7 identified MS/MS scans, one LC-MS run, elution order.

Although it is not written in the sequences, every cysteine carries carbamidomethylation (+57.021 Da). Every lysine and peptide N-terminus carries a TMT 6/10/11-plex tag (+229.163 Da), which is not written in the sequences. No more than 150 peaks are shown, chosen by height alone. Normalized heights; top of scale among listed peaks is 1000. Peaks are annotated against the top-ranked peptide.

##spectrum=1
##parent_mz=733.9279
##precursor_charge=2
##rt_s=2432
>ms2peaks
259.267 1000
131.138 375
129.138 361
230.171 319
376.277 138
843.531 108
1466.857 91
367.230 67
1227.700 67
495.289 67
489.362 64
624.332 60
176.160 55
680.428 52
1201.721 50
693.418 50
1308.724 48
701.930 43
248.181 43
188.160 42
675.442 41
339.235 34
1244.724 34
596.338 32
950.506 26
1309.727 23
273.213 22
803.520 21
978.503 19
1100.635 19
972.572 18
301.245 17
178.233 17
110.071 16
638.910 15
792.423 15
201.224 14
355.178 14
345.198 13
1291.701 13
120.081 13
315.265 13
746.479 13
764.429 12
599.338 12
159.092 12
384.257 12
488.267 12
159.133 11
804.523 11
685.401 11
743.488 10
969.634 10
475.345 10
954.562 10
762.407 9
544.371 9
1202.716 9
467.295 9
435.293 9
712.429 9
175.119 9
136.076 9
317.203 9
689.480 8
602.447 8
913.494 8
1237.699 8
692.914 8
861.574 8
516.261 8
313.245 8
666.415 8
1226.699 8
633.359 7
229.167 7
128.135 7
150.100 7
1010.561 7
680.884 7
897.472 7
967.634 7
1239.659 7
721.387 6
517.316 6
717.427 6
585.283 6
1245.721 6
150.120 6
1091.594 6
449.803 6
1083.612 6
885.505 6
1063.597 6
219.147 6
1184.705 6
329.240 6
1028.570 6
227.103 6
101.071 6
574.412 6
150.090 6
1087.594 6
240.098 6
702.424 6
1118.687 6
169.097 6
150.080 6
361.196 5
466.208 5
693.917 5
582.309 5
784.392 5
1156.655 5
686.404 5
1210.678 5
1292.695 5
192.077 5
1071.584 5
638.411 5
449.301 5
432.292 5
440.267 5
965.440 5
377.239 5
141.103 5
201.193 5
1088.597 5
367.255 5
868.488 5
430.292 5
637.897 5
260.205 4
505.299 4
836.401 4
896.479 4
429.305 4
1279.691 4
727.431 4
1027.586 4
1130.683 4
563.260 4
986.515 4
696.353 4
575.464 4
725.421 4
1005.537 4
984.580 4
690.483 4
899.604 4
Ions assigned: [(376.277, "y(1)"), (489.362, "y(2)"), (675.442, "y(3)"), (746.479, "y(4)"), (843.531, "y(5)"), (972.572, "y(6)"), (1100.635, "y(7)"), (367.230, "b(1)"), (495.289, "b(2)"), (624.332, "b(3)"), (721.387, "b(4)"), (361.196, "b(4)^2"), (792.423, "b(5)"), (978.503, "b(6)"), (1091.594, "b(7)"), (954.562, "y(6)-H2O"), (1083.612, "y(7)-NH3"), (339.235, "a(1)"), (467.295, "a(2)"), (596.338, "a(3)"), (764.429, "a(5)"), (950.506, "a(6)"), (1063.597, "a(7)"), (725.421, "precursor-NH3^2"), (1466.857, "precursor"), (355.178, "int. PAW"), (101.071, "imm Q"), (110.071, "imm H"), (159.092, "imm W"), (230.171, "tag ion"), (128.135, "reporter"), (129.138, "reporter"), (131.138, "reporter")]
Likeliest peptide: HQEPAWLK
Match confidence: secure

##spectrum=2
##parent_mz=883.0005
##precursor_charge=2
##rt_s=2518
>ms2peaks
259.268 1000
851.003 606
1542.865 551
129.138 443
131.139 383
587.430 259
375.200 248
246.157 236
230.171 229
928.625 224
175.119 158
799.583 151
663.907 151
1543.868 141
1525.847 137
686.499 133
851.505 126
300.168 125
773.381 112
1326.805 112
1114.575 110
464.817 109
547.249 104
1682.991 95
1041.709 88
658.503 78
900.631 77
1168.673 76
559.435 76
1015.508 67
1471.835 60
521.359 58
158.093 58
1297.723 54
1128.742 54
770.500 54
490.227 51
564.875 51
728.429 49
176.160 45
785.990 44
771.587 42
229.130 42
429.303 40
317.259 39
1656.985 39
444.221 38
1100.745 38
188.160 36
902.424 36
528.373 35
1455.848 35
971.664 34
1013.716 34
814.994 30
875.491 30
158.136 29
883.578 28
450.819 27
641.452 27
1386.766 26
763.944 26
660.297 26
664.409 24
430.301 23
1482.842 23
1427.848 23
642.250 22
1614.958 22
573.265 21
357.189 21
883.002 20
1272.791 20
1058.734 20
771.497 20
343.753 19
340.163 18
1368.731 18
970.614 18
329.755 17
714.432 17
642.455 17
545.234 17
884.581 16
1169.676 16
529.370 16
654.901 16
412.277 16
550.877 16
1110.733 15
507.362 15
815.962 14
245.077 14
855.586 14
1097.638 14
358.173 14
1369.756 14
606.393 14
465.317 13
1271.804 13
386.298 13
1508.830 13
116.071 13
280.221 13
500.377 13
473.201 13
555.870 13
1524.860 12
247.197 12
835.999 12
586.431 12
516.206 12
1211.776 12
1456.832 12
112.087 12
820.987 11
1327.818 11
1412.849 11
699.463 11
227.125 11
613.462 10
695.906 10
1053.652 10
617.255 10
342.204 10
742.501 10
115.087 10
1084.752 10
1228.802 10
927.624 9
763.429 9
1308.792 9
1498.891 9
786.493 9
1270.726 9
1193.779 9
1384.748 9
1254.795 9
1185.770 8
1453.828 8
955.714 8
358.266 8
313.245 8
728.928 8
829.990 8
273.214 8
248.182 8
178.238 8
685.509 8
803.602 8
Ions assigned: [(175.119, "y(1)"), (246.157, "y(2)"), (375.200, "y(3)"), (490.227, "y(4)"), (587.430, "b(1)"), (686.499, "b(2)"), (799.583, "b(3)"), (928.625, "b(4)"), (1041.709, "b(5)"), (521.359, "b(5)^2"), (1128.742, "b(6)"), (564.875, "b(6)^2"), (695.906, "b(8)^2"), (158.093, "y(1)-NH3"), (229.130, "y(2)-NH3"), (357.189, "y(3)-H2O"), (358.173, "y(3)-NH3"), (473.201, "y(4)-NH3"), (573.265, "y(5)-CH4SO"), (660.297, "y(6)-CH4SO"), (773.381, "y(7)-CH4SO"), (902.424, "y(8)-CH4SO"), (1015.508, "y(9)-CH4SO"), (1114.575, "y(10)-CH4SO"), (1110.733, "b(6)-H2O"), (555.870, "b(6)-H2O^2"), (1211.776, "b(7)-CH4SO"), (1326.805, "b(8)-CH4SO"), (1455.848, "b(9)-CH4SO"), (559.435, "a(1)"), (658.503, "a(2)"), (771.587, "a(3)"), (900.631, "a(4)"), (1013.716, "a(5)"), (1100.745, "a(6)"), (851.003, "precursor-CH4SO^2"), (883.002, "precursor^2"), (342.204, "int. VIE"), (112.087, "imm R-NH3"), (230.171, "tag ion"), (129.138, "reporter"), (131.139, "reporter"), (851.505, "precursor-CH4SO^2+i"), (1327.818, "b(8)-CH4SO+i")]
Likeliest peptide: KVIELSM(+15.99)DEAR
Match confidence: secure

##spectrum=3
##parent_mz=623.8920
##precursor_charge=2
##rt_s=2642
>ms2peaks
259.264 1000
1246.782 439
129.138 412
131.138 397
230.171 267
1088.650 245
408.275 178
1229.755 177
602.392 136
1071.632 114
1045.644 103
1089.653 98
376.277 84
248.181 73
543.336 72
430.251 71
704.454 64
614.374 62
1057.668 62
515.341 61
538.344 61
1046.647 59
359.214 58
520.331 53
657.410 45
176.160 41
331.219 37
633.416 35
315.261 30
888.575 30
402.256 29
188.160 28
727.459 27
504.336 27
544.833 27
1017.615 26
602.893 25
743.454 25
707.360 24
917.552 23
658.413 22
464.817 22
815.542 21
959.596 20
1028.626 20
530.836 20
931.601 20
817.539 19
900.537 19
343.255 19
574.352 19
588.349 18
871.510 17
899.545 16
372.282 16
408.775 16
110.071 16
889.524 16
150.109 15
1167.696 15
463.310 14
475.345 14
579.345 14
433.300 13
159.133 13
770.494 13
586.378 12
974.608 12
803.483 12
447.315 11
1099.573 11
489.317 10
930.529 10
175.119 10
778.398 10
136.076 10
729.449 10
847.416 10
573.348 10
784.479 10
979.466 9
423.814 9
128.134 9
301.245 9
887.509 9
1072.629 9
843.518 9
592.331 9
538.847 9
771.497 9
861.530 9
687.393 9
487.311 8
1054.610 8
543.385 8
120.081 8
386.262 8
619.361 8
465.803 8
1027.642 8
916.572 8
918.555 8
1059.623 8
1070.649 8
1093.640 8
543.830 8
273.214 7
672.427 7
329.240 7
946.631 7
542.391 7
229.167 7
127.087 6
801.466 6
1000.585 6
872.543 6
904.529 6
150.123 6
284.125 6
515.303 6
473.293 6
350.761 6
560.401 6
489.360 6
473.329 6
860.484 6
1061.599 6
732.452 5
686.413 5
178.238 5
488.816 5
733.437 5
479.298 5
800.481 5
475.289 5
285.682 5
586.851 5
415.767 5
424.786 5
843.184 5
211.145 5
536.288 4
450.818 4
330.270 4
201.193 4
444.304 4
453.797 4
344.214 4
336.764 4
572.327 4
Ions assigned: [(376.277, "y(1)"), (463.310, "y(2)"), (520.331, "y(3)"), (633.416, "y(4)"), (704.454, "y(5)"), (817.539, "y(6)"), (888.575, "y(7)"), (359.214, "b(1)"), (430.251, "b(2)"), (543.336, "b(3)"), (614.374, "b(4)"), (727.459, "b(5)"), (784.479, "b(6)"), (871.510, "b(7)"), (344.214, "y(5)-NH3^2"), (331.219, "a(1)"), (402.256, "a(2)"), (515.341, "a(3)"), (586.378, "a(4)"), (843.518, "a(7)"), (1246.782, "precursor"), (230.171, "tag ion"), (128.134, "reporter"), (129.138, "reporter"), (131.138, "reporter")]
Likeliest peptide: EAIALGSK
Match confidence: secure

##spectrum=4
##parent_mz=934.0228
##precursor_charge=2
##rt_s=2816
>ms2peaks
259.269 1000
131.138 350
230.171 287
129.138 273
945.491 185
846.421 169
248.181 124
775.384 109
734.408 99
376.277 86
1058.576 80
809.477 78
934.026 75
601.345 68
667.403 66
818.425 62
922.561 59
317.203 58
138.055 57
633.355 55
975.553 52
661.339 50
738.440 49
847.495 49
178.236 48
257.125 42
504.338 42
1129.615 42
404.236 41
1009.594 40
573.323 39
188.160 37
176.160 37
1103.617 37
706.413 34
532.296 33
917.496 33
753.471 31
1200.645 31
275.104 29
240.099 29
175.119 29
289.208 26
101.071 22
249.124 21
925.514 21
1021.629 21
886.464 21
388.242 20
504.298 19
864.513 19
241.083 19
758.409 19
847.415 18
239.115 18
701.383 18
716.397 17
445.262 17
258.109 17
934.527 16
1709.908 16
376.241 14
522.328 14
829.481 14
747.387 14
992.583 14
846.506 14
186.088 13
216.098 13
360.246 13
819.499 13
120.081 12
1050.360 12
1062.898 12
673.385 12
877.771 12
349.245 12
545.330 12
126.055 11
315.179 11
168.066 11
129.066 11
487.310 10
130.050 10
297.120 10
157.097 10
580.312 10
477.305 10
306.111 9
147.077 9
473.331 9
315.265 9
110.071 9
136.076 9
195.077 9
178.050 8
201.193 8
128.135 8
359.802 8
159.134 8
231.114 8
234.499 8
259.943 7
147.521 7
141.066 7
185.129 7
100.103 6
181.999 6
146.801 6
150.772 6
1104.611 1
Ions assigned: [(376.277, "y(1)"), (504.338, "y(2)"), (667.403, "y(3)"), (738.440, "y(4)"), (809.477, "y(5)"), (922.561, "y(6)"), (1021.629, "y(7)"), (317.203, "b(1)"), (404.236, "b(2)"), (532.296, "b(3)"), (661.339, "b(4)"), (775.384, "b(5)"), (846.421, "b(6)"), (945.491, "b(7)"), (1058.576, "b(8)"), (1129.615, "b(9)"), (1200.645, "b(10)"), (487.310, "y(2)-NH3"), (289.208, "a(1)"), (376.241, "a(2)"), (504.298, "a(3)"), (747.387, "a(5)"), (818.425, "a(6)"), (917.496, "a(7)"), (925.514, "precursor-NH3^2"), (934.026, "precursor^2"), (101.071, "imm Q"), (136.076, "imm Y"), (230.171, "tag ion"), (128.135, "reporter"), (129.138, "reporter"), (131.138, "reporter"), (934.527, "precursor^2+i")]
Likeliest peptide: SSQENAVIAAYQK
Match confidence: secure

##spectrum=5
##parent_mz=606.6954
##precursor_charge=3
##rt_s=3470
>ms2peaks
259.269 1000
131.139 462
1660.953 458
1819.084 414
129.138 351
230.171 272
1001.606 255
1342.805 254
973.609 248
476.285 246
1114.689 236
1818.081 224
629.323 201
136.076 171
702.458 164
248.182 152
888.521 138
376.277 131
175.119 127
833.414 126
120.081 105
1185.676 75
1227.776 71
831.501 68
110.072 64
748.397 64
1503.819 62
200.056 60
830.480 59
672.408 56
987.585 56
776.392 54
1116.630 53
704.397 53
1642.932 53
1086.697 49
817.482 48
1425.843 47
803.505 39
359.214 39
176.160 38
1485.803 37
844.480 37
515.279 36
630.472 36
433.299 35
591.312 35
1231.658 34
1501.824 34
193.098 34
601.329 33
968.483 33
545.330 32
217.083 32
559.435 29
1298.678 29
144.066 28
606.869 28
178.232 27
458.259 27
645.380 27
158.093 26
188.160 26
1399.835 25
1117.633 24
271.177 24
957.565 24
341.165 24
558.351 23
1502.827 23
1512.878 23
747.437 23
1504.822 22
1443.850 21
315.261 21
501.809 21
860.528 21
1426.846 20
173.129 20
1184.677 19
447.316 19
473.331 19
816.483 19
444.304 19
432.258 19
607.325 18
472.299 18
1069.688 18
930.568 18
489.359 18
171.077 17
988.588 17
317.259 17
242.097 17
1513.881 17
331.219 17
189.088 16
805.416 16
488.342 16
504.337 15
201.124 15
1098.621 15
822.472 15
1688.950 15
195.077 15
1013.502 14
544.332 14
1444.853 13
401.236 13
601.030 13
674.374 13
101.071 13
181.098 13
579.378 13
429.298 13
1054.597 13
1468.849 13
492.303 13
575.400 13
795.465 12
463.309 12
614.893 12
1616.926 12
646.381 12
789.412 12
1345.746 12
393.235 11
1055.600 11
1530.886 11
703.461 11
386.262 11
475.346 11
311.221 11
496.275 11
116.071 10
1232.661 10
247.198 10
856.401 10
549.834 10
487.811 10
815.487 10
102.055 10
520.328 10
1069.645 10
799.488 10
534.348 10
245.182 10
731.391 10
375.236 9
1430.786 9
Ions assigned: [(175.119, "y(1)"), (375.236, "y(3)"), (476.285, "y(4)"), (591.312, "y(5)"), (704.397, "y(6)"), (817.482, "y(7)"), (930.568, "y(8)"), (987.585, "y(9)"), (1116.630, "y(10)"), (1231.658, "y(11)"), (702.458, "b(2)"), (831.501, "b(3)"), (888.521, "b(4)"), (1001.606, "b(5)"), (1114.689, "b(6)"), (1227.776, "b(7)"), (1342.805, "b(8)"), (1443.850, "b(9)"), (1530.886, "b(10)"), (158.093, "y(1)-NH3"), (271.177, "y(2)-NH3"), (1098.621, "y(10)-H2O"), (492.303, "b(5)-H2O^2"), (1425.843, "b(9)-H2O"), (1512.878, "b(10)-H2O"), (559.435, "a(1)"), (803.505, "a(3)"), (860.528, "a(4)"), (973.609, "a(5)"), (1086.697, "a(6)"), (1818.081, "precursor"), (102.055, "imm E"), (230.171, "tag ion"), (129.138, "reporter"), (131.139, "reporter"), (703.461, "b(2)+i"), (988.588, "y(9)+i"), (1117.633, "y(10)+i"), (1232.661, "y(11)+i"), (1426.846, "b(9)-H2O+i"), (1444.853, "b(9)+i"), (1513.881, "b(10)-H2O+i"), (1819.084, "precursor+i")]
Likeliest peptide: KDEGLLLDTSIR
Match confidence: secure

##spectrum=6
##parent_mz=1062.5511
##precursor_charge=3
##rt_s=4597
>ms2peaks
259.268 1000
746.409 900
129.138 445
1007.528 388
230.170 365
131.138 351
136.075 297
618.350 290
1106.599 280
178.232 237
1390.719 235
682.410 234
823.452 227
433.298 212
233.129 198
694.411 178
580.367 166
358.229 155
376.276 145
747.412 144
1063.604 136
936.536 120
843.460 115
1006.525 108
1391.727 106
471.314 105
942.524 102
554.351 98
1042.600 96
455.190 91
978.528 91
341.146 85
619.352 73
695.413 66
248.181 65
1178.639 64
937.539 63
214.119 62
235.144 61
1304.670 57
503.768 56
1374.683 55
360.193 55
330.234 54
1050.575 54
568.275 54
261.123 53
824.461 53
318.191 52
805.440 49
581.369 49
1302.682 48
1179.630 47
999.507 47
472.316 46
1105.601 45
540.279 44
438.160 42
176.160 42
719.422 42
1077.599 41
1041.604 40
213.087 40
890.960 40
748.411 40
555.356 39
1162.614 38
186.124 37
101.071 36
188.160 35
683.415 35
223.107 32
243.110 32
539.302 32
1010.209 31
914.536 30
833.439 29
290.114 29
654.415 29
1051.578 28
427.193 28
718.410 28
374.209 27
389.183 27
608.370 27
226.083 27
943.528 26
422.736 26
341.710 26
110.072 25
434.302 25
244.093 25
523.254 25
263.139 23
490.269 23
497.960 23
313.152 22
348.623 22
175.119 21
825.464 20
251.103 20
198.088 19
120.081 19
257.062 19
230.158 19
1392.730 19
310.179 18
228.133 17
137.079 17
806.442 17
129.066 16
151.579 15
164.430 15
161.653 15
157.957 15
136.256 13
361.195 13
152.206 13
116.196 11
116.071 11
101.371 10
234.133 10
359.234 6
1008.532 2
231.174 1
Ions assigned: [(376.276, "y(1)"), (433.298, "y(2)"), (580.367, "y(3)"), (694.411, "y(4)"), (823.452, "y(5)"), (936.536, "y(6)"), (1050.575, "y(7)"), (1178.639, "y(8)"), (1390.719, "y(10)"), (358.229, "b(1)"), (471.314, "b(2)"), (618.350, "b(3)"), (746.409, "b(4)"), (843.460, "b(5)"), (1006.525, "b(6)"), (1105.601, "b(7)"), (805.440, "y(5)-H2O"), (554.351, "b(3)-CH4SO"), (682.410, "b(4)-CH4SO"), (942.524, "b(6)-CH4SO"), (1302.682, "b(10)-H2O"), (330.234, "a(1)"), (718.410, "a(4)"), (978.528, "a(6)"), (1077.599, "a(7)"), (129.066, "int. AG"), (186.124, "int. VN-CO"), (213.087, "int. PD"), (214.119, "int. VN"), (223.107, "int. SY-CO"), (228.133, "int. NI"), (233.129, "int. PY-CO"), (235.144, "int. YV-CO"), (243.110, "int. QN"), (244.093, "int. DQ"), (251.103, "int. SY"), (261.123, "int. PY"), (263.139, "int. YV"), (341.146, "int. PDQ"), (360.193, "int. PYV"), (389.183, "int. LM(+15.99)Q"), (455.190, "int. PDQN"), (568.275, "int. PDQNI"), (101.071, "imm Q"), (120.081, "imm F"), (136.075, "imm Y"), (230.170, "tag ion"), (129.138, "reporter"), (131.138, "reporter"), (137.079, "imm Y+i"), (231.174, "tag ion+i"), (234.133, "int. PY-CO+i"), (359.234, "b(1)+i"), (361.195, "int. PYV+i"), (434.302, "y(2)+i"), (472.316, "b(2)+i"), (555.356, "b(3)-CH4SO+i"), (581.369, "y(3)+i"), (619.352, "b(3)+i"), (683.415, "b(4)-CH4SO+i"), (695.413, "y(4)+i"), (747.412, "b(4)+i"), (748.411, "b(4)+2i"), (806.442, "y(5)-H2O+i"), (824.461, "y(5)+i"), (825.464, "y(5)+2i"), (937.539, "y(6)+i"), (943.528, "b(6)-CH4SO+i"), (1051.578, "y(7)+i"), (1391.727, "y(10)+i"), (1392.730, "y(10)+2i")]
Likeliest peptide: QLM(+15.99)QPYVAGSYVNVPDQNIENFGK
Match confidence: secure

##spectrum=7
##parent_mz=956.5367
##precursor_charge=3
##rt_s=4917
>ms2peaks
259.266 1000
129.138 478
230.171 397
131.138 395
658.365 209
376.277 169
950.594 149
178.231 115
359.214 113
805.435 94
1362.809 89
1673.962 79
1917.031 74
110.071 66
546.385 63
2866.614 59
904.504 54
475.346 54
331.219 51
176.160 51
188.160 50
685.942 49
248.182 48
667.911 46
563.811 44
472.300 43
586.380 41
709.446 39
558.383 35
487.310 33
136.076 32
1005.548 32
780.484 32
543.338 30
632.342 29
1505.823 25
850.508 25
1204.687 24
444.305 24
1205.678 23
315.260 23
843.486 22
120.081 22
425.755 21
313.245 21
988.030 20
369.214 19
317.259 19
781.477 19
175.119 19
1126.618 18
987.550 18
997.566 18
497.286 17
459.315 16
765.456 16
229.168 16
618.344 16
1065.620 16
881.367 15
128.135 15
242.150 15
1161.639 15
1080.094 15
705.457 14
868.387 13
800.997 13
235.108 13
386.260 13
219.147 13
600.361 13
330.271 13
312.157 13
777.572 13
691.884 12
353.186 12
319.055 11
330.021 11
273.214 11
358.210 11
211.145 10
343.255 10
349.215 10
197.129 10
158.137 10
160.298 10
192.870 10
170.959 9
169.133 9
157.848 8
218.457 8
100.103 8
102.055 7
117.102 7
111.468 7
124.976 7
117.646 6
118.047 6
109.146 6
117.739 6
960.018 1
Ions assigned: [(376.277, "y(1)"), (475.346, "y(2)"), (546.385, "y(3)"), (709.446, "y(4)"), (780.484, "y(5)"), (950.594, "y(7)"), (1065.620, "y(8)"), (1505.823, "y(12)"), (359.214, "b(1)"), (472.300, "b(2)"), (543.338, "b(3)"), (658.365, "b(4)"), (805.435, "b(5)"), (904.504, "b(6)"), (1005.548, "b(7)"), (1362.809, "b(8)"), (1673.962, "b(11)"), (988.030, "b(14)^2"), (1080.094, "b(16)^2"), (987.550, "b(7)-H2O"), (331.219, "a(1)"), (444.305, "a(2)"), (242.150, "int. GIA"), (312.157, "int. PVD"), (558.383, "int. VTK"), (705.457, "int. FVTK"), (102.055, "imm E"), (120.081, "imm F"), (136.076, "imm Y"), (230.171, "tag ion"), (128.135, "reporter"), (129.138, "reporter"), (131.138, "reporter")]
Likeliest peptide: EIADFVTKPVDEDGIAYAVK
Match confidence: secure

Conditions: Sampled organism(s): Bacillus subtilis PY79. Conditions of this sample: strain: PY79; material: mature spores; extract: high pH reversed-phase peptide fraction; fraction: 4. The digest was prepared with trypsin. Data were collected on Orbitrap Fusion.